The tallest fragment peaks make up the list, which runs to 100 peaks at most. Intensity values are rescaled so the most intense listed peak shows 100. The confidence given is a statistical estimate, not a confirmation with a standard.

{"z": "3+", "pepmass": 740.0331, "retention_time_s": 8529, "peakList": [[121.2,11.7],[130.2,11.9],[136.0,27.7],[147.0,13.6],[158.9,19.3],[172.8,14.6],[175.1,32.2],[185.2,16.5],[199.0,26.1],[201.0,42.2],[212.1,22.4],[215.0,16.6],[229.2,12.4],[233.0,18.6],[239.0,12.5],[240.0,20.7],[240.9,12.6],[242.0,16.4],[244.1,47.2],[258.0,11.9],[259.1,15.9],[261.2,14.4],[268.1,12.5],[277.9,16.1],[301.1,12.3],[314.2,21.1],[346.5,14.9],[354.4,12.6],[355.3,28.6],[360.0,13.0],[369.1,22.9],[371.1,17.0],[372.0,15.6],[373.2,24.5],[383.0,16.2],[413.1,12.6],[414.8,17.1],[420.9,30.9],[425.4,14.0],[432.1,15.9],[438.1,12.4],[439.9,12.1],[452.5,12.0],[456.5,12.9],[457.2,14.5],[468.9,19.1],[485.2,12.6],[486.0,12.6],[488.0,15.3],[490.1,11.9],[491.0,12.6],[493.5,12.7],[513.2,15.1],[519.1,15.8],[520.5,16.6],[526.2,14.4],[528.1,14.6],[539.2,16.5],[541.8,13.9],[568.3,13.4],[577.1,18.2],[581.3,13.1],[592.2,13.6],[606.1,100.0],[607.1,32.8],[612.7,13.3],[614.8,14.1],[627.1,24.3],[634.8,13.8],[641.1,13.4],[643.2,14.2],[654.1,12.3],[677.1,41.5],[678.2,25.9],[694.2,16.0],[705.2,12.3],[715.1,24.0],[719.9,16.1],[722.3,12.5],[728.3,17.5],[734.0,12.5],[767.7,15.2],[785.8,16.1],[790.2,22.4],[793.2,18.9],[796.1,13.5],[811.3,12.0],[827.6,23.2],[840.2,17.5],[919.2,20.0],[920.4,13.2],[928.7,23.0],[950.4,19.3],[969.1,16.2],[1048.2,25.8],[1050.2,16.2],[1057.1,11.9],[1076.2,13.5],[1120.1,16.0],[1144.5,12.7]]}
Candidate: QADLEK(carb)EELAEELASSLSGR
Estimated confidence: 0.90
Formula: C91H152N26O38
Matched intensity: 20%
Bonds covered: 9 of 19
Species: Homo sapiens
Residues whose order the peaks leave open: Q1-A10, S18-G19
Fragment ions:
y6: 606.1
y7: 677.1
y6 isotope: 607.1
y1: 175.1
y10: 1048.2
y8: 790.2
y9: 919.2
b17 2+: 950.4
b7-NH3: 840.2
y4: 432.1
y5: 519.1
y9 isotope: 920.4
prec-H2O 3+: 734.0

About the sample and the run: Source species: Homo sapiens. Recorded for this sample: run type: fraction series; material: subcutaneous adipose tissue; fraction: gel slice 1. Peptides were generated by digestion with trypsin. Analysis was carried out on Orbitrap Fusion Lumos. The fragment scans are low resolution (about ±0.5 m/z).